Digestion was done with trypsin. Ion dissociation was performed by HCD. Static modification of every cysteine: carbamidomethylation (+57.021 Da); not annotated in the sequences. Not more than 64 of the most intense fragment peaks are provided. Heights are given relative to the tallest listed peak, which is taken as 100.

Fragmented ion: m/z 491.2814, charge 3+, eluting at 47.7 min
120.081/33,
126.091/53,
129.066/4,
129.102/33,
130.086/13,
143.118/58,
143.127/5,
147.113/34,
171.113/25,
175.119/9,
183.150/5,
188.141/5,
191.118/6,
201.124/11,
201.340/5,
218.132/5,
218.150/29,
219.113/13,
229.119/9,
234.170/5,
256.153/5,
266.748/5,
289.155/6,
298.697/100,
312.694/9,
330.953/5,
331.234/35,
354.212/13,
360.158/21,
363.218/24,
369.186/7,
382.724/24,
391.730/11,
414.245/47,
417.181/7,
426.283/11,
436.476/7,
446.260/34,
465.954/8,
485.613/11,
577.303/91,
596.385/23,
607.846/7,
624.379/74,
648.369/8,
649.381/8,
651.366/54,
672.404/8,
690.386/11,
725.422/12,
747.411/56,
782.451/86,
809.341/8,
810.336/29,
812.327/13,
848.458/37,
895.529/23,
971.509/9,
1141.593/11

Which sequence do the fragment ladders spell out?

Converting the precursor at m/z 491.2814 (3+) to neutral mass gives 1470.822 Da.

Beginning at water plus a proton (19.018), read the y ions from the C-terminus:
y1 147.113: +128.095 = K
y2 218.150: +71.037 = A
y3 331.234: +113.084 = L/I
y4 446.260: +115.026 = D
y5 577.303: +131.043 = M
y6 690.386: +113.083 = L/I
y7 747.411: +57.025 = G
y8 848.458: +101.047 = T
Between the last y ion and the whole peptide (MH+): 623.37 = a gap that this step does not resolve

From a start of one proton (1.007), the b ions read from the N-terminal end:
b(n) 171.113: +170.106 = tentatively A + V, or G + L/I, order unknown
b(n) 414.245: +243.132 = tentatively D + K, or R + S, order unknown
b(n) 624.379: +210.134 = tentatively L/I + P, order unknown
b(n) 725.422: +101.043 = T
b(n) 782.451: +57.029 = G
b(n) 895.529: +113.078 = L/I
b(n) 1141.593: +246.064 = tentatively D + M, order unknown
Last b ion to whole peptide (MH+, less water): 312.23 = a gap that this step does not resolve

What the steps support is [170.106][243.132][210.134]TGLMDLAK; they leave the rest open. Mass does not tell L from I, so L stands for either.

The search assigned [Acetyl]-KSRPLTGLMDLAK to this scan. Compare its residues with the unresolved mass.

170.106 Da is [Acetyl]-K, whose residues add up to 170.106.
243.132 Da is SR, whose residues add up to 243.133.
210.134 Da is PL, whose residues add up to 210.137.
The whole peptide comes to 1470.823 Da, against 1470.822 measured.

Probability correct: 99%
Identified fragments: 129.10 (y1-H2O) | 130.09 (y1-NH3) | 143.12 (a1) | 147.11 (y1) | 171.11 (b1) | 201.12 (y2-NH3) | 218.15 (y2) | 229.12 (int. DL) | 256.15 (b4++) | 289.16 (y5++) | 312.69 (b5++) | 331.23 (y3) | 354.21 (b6-H2O++) | 360.16 (int. LMD) | 363.22 (b6++) | 382.72 (b7-H2O++) | 391.73 (b7++) | 414.25 (b3) | 417.18 (int. GLMD) | 446.26 (y4) | 485.61 (prec-NH3+++) | 577.30 (y5) | 596.39 (a5) | 607.85 (y11++) | 624.38 (b5) | 651.37 (y12++) | 690.39 (y6) | 725.42 (b6) | 747.41 (y7) | 782.45 (b7) | 848.46 (y8) | 895.53 (b8) | 1141.59 (b10)